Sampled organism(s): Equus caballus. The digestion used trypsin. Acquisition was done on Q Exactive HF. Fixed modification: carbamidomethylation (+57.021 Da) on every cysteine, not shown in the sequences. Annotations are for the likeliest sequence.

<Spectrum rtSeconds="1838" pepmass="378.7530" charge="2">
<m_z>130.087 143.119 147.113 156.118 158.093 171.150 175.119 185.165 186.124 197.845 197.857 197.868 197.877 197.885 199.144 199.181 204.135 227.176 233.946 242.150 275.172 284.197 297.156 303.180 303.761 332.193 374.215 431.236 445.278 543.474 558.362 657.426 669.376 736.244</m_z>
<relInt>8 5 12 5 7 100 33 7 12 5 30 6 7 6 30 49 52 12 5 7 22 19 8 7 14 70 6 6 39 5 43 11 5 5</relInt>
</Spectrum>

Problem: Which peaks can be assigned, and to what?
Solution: 147.113 y1 +K, 204.135 y2 +G, 275.172 y3 +A, 332.193 y4 +G, 445.278 y5 +I, 558.362 y6 +I, 657.426 y7 +V, 199.144 b2 +VV, 130.087 y1-NH3, 186.124 y2-H2O, 171.150 a2, 199.181 int. II-CO, 227.176 int. II, 242.150 int. IGA, 284.197 int. IIG

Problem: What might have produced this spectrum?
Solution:
  VVIIGAGK (prob. 0.90)

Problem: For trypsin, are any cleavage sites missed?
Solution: Zero.

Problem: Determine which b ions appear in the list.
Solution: b2.

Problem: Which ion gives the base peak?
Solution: For m/z 171.150, the assignment is a2: the first 2 residues (VV), charge 1+, minus CO.

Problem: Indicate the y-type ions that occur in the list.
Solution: y1, y2, y3, y4, y5, y6 and y7.